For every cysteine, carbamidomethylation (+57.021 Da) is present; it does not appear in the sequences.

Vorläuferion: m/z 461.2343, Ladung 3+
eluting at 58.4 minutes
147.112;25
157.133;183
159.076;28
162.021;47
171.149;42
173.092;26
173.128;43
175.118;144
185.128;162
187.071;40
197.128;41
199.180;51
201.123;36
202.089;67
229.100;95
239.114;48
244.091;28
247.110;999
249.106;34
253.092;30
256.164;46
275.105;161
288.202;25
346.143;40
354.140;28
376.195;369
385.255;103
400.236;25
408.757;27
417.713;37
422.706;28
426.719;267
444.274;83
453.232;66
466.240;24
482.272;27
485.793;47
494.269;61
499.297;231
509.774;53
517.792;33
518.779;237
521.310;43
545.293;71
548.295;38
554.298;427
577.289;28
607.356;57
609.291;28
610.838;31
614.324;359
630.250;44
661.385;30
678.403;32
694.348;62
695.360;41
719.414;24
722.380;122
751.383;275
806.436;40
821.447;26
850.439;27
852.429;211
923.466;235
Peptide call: CLALATHDNPLR as its M+1 isotope (0.90)
PTMs: only the fixed ones | Share of listed intensity explained: 57% | Observed mass: 1380.681 Da (M+1 peak)
Fragment assignments: [(157.133, "internal LA-CO"), (173.092, "internal AT"), (175.118, "y1"), (185.128, "internal LA"), (239.114, "internal TH"), (253.092, "internal HD"), (256.164, "internal ALA"), (288.202, "y2"), (354.140, "internal THD"), (376.195, "y6++"), (385.255, "y3"), (417.713, "y7-H2O++"), (426.719, "y7++"), (453.232, "y8-H2O++"), (482.272, "y4-NH3"), (499.297, "y4"), (509.774, "y9-H2O++"), (518.779, "y9++"), (545.293, "y10-H2O++"), (554.298, "y10++"), (610.838, "y11++"), (614.324, "y5"), (751.383, "y6"), (852.429, "y7"), (923.466, "y8")]

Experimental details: The specimen is from Homo sapiens. The protein sample was treated with trypsin for digestion. MS/MS fragmentation: HCD.